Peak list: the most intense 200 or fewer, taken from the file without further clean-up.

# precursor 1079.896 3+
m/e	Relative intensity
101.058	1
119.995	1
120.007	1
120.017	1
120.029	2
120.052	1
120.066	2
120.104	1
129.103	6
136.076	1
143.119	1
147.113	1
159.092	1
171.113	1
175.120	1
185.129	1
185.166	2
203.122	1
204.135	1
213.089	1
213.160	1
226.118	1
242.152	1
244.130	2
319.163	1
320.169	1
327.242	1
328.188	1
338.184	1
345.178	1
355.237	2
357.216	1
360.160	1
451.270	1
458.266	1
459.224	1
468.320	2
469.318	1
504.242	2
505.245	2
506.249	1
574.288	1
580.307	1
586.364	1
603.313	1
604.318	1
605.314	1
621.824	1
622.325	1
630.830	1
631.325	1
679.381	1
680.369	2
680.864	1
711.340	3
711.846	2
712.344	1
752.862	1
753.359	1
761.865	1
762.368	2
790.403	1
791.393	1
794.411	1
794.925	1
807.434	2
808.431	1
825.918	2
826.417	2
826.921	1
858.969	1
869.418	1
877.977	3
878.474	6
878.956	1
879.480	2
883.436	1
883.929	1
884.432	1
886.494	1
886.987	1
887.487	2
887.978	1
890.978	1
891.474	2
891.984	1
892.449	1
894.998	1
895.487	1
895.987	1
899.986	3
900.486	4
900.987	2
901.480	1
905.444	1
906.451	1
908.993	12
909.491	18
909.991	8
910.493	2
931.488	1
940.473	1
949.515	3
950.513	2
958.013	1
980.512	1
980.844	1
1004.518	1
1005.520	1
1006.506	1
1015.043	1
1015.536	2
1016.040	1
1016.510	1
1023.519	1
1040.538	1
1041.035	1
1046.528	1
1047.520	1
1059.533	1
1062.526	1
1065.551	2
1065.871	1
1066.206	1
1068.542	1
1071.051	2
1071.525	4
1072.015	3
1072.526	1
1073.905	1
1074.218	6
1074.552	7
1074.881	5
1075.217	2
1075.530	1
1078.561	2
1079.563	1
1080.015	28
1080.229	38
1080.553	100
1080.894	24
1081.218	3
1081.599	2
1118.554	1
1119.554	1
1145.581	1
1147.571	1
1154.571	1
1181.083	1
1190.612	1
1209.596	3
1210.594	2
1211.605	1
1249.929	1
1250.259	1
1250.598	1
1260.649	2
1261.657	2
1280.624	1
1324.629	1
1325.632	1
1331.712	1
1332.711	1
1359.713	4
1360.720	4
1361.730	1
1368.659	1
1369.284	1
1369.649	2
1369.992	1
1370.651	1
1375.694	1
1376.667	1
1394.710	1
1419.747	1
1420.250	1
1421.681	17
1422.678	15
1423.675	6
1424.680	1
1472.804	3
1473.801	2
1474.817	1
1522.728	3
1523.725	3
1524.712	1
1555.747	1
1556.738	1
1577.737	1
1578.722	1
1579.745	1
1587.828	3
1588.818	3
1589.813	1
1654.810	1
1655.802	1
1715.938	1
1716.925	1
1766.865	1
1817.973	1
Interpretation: GLETSSSLRDTLVLDKTPDMEAAQVEIYR (confidence 90%)
Mods: none
Elemental formula: C138H229N37O50S
Theoretical neutral mass: 3236.6235 Da
Cleavages seen: 21 of 28
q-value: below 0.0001
Protein match: DNA-directed RNA polymerase subunit beta (rpoB, Q727C7)
Taxon: Nitratidesulfovibrio vulgaris
Residues whose order the peaks leave open: G1-L2, E3-S5, S6-R9, M20-E21
Assignments:
175.120 y1
338.184 y2
451.270 y3
580.307 y4
679.381 y5
807.434 y6
878.474 y7
949.515 y8
1209.596 y10
1324.629 y11
1421.681 y12
711.340 y12++
1522.728 y13
761.865 y13++
825.918 y14++
883.436 y15++
1375.694 y24++
171.113 b2
931.488 b9
1046.528 b10
1147.571 b11
574.288 b11++
1260.649 b12
630.830 b12++
1359.713 b13
680.369 b13++
1472.804 b14
1587.828 b15
794.411 b15++
1715.938 b16
908.993 b17++
1015.043 b19++
790.403 y6-NH3
752.862 y13-H2O++
753.359 y13-NH3++
980.512 y17-H2O++
1145.581 y20-NH3++
621.824 b12-H2O++
899.986 b17-H2O++
1006.506 b19-NH3++
143.119 a2
1074.218 p-NH3+++
185.166 int(LV-CO)
213.089 int(PD)
213.160 int(LV)
244.130 int(DK)
328.188 int(VLD)
345.178 int(DKT)
357.216 int(LDK)
458.266 int(LDKT)
136.076 Imm-Y
622.325 b12-H2O++ isotope
711.846 y12++ isotope
712.344 y12++ 2nd isotope
762.368 y13++ isotope
808.431 y6 isotope
826.417 y14++ isotope
826.921 y14++ 2nd isotope
879.480 y7 isotope
900.486 b17-H2O++ isotope
900.987 b17-H2O++ 2nd isotope
901.480 b17-H2O++ 3rd isotope
909.491 b17++ isotope
909.991 b17++ 2nd isotope
910.493 b17++ 3rd isotope
950.513 y8 isotope
1015.536 b19++ isotope
1016.040 b19++ 2nd isotope
1074.552 p-NH3+++ isotope
1074.881 p-NH3+++ 2nd isotope
1075.217 p-NH3+++ 3rd isotope
1210.594 y10 isotope
1211.605 y10 2nd isotope
1261.657 b12 isotope
1325.632 y11 isotope
1360.720 b13 isotope
1361.730 b13 2nd isotope
1422.678 y12 isotope
1423.675 y12 2nd isotope
1424.680 y12 3rd isotope
1473.801 b14 isotope
1474.817 b14 2nd isotope
1523.725 y13 isotope
1588.818 b15 isotope
1589.813 b15 2nd isotope

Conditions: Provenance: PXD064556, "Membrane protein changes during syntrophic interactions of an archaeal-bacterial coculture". The study's record names Nitratidesulfovibrio vulgaris str. Hildenborough and Methanococcus maripaludis S2. Sample conditions: material: whole cells; medium: CCMA medium, anaerobic, 37 °C; time: stationary phase. Digested with trypsin. Which instrument and fragmentation? Orbitrap Exploris 480 and HCD.